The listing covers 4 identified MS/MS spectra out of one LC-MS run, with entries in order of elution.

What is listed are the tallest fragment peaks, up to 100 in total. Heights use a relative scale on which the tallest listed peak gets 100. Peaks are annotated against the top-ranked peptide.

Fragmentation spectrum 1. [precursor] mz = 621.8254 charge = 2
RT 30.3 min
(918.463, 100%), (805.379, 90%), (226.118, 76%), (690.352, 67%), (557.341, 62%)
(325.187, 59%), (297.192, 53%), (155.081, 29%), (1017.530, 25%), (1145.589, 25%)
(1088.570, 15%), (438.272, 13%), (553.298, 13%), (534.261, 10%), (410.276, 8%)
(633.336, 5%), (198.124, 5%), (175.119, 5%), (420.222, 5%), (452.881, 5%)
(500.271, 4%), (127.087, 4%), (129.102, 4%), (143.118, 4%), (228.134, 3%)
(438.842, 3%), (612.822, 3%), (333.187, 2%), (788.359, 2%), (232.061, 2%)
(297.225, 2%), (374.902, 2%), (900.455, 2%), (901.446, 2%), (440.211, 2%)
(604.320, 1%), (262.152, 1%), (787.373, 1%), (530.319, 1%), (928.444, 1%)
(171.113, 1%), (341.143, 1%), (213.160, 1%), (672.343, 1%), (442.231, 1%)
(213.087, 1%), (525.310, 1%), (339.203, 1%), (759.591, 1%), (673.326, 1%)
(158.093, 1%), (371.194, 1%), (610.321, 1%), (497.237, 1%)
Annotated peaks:
ion	m/z
y1	175.119
y2	262.152
y3	333.187
y4	420.222
y5	534.261
y6	633.336
y7	690.352
y8	805.379
y9	918.463
y10	1017.530
y11	1088.570
y12	1145.589
b2	155.081
b3	226.118
b4	325.187
b5	438.272
b6	553.298
b7	610.321
y1-NH3	158.093
y7-H2O	672.343
y7-NH3	673.326
y8-H2O	787.373
y8-NH3	788.359
y9-H2O	900.455
y9-NH3	901.446
a2	127.087
a3	198.124
a4	297.192
a5	410.276
p-H2O++	612.822
int. AV-CO	143.118
int. AV	171.113
int. VI	213.160
int. GAV	228.134
Likeliest peptide: PGAVIDGVNSASR
Match confidence: 0.99
Runners-up: -

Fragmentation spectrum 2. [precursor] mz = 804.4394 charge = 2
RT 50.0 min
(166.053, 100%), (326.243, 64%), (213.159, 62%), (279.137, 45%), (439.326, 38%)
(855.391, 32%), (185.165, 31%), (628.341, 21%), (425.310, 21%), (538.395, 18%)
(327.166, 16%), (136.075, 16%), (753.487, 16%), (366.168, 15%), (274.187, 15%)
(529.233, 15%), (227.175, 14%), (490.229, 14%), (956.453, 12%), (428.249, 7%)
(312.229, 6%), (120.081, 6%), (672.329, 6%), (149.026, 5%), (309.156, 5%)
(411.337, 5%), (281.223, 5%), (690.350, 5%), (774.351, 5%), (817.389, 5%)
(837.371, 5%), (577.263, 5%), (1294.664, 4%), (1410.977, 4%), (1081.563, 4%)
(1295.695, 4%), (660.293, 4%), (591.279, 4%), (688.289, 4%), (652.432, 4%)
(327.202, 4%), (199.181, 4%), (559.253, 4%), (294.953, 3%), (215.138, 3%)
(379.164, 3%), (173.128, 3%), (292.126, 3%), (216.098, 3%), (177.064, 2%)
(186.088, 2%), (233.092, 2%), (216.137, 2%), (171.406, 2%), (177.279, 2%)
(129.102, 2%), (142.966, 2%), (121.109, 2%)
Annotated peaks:
ion	m/z
y1	166.053
y2	279.137
y3	366.168
y4	529.233
y7	855.391
b2	213.159
b3	326.243
b4	439.326
b5	538.395
b6	652.432
b7	753.487
y2-CH4SO	215.138
a2	185.165
int. II-CO	199.181
int. NT	216.098
int. II	227.175
int. QY	292.126
int. PTQ-H2O	309.156
int. PTQ	327.166
int. LVN	327.202
int. LVNT	428.249
int. PTQY	490.229
int. PTQYS	577.263
imm Y	136.075
Likeliest peptide: VIILVNTPTQYSIM[+15.9949]
Match confidence: 0.99
Runners-up: -

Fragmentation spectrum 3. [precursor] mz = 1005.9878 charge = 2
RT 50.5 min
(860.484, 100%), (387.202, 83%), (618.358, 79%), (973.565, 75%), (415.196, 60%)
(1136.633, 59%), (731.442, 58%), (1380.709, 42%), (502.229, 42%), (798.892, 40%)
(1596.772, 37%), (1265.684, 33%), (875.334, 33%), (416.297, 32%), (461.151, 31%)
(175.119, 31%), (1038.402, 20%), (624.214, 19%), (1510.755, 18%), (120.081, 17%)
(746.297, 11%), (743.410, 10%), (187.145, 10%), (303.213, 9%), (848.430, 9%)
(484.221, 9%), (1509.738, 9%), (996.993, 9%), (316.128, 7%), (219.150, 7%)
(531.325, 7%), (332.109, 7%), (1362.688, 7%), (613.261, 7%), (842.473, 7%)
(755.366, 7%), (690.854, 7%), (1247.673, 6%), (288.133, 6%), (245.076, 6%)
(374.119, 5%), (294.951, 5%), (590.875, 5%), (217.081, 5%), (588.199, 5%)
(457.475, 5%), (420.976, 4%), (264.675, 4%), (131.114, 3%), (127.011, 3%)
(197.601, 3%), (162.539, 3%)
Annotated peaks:
ion	m/z
y1	175.119
y2	303.213
y3	416.297
y4	531.325
y5	618.358
y6	731.442
y7	860.484
y8	973.565
y9	1136.633
y10	1265.684
y11	1380.709
y11++	690.854
y12	1509.738
y12++	755.366
y13	1596.772
y13++	798.892
y14++	848.430
b3	316.128
b4	415.196
b5	502.229
b7	746.297
b8	875.334
b9	1038.402
y7-H2O	842.473
y10-H2O	1247.673
y11-H2O	1362.688
b5-H2O	484.221
b6-H2O	613.261
a3	288.133
a4	387.202
p-H2O++	996.993
int. SE	217.081
int. ED	245.076
int. SED	332.109
int. EDE	374.119
int. SEDE	461.151
imm F	120.081
Likeliest peptide: [-17.0265]-QGFVSEDEYLEISDIKR
Match confidence: 0.99
Runners-up: -

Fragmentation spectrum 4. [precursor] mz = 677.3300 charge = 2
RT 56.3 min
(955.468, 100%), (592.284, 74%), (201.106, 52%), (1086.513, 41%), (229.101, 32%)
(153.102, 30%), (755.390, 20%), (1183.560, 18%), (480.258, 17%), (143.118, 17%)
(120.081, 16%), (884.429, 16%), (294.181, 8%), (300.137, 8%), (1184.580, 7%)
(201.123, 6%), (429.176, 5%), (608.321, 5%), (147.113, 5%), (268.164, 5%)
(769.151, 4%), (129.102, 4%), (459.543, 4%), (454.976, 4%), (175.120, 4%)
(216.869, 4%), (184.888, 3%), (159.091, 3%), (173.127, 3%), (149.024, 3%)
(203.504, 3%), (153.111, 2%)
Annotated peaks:
ion	m/z
y1	147.113
y2	294.181
y3	480.258
y4	608.321
y5	755.390
y6	884.429
y7	955.468
y8	1086.513
y9	1183.560
y9++	592.284
b3	268.164
y1-H2O	129.102
b2-H2O	153.102
a2	143.118
int. PM-CO	201.106
int. PM	229.101
int. PMA	300.137
imm F	120.081
imm W	159.091
Likeliest peptide: AVPMAEFQWFK
Match confidence: 0.90
Runners-up: -

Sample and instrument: The sample was sourced from Homo sapiens. Acquired with HCD fragmentation.